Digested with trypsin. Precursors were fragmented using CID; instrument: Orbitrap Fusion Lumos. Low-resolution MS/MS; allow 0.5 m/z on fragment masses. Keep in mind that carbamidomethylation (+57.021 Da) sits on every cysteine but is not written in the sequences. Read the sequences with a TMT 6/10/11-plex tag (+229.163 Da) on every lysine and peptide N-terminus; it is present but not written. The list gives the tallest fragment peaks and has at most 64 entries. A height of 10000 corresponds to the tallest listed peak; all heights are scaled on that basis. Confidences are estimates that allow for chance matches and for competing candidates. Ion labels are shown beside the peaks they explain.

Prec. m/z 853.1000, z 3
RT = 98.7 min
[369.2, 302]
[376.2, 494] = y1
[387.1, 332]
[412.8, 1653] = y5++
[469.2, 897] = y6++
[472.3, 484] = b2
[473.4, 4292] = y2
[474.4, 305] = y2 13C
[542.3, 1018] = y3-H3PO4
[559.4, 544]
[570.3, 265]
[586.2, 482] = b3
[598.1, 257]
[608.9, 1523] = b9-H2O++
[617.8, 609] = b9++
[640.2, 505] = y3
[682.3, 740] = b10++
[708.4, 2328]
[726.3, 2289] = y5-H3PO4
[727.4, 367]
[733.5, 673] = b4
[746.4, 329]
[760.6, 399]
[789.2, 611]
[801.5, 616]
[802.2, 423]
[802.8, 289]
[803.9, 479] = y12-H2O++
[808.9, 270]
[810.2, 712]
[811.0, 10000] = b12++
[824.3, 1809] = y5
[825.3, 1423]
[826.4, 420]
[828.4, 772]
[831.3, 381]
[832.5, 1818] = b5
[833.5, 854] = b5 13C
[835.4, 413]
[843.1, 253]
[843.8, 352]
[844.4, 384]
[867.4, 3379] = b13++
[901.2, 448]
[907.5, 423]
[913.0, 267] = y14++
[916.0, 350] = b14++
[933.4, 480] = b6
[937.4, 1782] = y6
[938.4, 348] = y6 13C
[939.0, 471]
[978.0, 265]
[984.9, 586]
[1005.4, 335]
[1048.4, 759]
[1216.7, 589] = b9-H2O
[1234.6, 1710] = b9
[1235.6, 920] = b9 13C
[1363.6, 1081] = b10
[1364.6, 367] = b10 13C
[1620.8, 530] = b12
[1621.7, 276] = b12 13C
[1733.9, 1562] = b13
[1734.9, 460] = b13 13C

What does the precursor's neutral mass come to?
2556.278 Da, which is the difference m/z − 1.00728 multiplied by 3.

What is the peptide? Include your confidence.
  ELNFVTDSVEQELPSS[Phospho]PK (good, 95%)

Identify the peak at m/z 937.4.
The peak at m/z 937.4 is assigned to y6, which represents the last 6 residues (LPSSPK), charge 1+.

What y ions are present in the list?
y1, y2, y3, y5, y6 and y14.

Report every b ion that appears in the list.
b2, b3, b4, b5, b6, b9, b10, b12, b13 and b14.